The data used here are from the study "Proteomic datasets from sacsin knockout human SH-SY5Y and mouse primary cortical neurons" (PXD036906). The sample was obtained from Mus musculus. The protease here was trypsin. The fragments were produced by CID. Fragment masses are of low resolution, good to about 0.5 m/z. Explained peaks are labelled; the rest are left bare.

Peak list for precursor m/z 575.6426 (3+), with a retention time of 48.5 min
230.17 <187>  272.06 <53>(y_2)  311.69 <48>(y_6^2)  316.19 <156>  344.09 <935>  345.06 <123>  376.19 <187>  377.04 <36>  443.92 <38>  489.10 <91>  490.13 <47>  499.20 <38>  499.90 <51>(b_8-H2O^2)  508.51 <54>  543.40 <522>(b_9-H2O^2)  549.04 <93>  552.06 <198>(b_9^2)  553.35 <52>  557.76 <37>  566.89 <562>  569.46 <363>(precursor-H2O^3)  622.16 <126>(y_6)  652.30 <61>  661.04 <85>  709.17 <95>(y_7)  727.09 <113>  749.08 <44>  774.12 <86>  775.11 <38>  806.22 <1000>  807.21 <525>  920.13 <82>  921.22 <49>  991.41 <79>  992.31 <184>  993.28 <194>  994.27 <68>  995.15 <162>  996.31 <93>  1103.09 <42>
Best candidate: (tmt)-QQSLGGSESPGPVPR
How sure: 0.60
Other possibilities: other, 0.40
Precursor neutral mass: 1723.906 Da